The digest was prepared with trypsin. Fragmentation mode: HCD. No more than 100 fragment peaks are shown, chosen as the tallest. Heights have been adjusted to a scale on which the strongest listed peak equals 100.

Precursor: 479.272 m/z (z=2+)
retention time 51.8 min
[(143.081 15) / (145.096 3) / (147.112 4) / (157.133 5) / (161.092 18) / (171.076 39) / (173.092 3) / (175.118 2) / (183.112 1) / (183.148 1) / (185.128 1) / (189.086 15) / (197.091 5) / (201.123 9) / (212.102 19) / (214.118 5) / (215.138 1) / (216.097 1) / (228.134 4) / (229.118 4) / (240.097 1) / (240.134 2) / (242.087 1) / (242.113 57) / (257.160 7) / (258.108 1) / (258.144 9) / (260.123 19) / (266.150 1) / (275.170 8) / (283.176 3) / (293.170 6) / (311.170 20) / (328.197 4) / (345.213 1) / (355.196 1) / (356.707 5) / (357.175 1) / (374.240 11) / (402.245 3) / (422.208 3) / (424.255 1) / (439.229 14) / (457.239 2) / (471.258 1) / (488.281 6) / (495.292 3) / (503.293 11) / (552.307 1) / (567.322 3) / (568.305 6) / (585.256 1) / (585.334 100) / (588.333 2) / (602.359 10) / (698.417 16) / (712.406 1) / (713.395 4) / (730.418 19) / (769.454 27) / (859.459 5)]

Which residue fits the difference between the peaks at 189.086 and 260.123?
Gap of 71.037 observed, consistent with residue mass 71.037 for alanine (A).

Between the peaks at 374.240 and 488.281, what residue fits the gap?
The observed gap, 114.041, agrees with the residue mass of asparagine (N), 114.043.

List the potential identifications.
* STALPNVQK (99%)

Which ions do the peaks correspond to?
int. TA-CO: 145.10
y1: 147.11
int. AL-CO: 157.13
a2: 161.09
b2-H2O: 171.08
int. TA: 173.09
int. AL: 185.13
b2: 189.09
int. PN: 212.10
int. NV: 214.12
int. VQ: 228.13
b3-H2O: 242.11
y2-H2O: 257.16
y2-NH3: 258.14
b3: 260.12
y2: 275.17
y5++: 293.17
int. PNV: 311.17
b4-H2O: 355.20
y3: 374.24
int. LPNV: 424.26
int. PNVQ: 439.23
y4-NH3: 471.26
y4: 488.28
y5-NH3: 568.31
y5: 585.33
y6: 698.42
y7: 769.45

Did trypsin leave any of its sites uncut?
Missed sites: 0.

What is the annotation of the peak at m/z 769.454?
m/z 769.454, ion y7, the last 7 residues (ALPNVQK), charge 1+.

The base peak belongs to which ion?
At m/z 585.334 the ion is y5, which denotes the last 5 residues (PNVQK), charge 1+.

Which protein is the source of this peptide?
Large ribosomal subunit protein bL28 (rpmB, A0A1Z3NAV2, Bdellovibrio bacteriovorus), residues 26 to 34.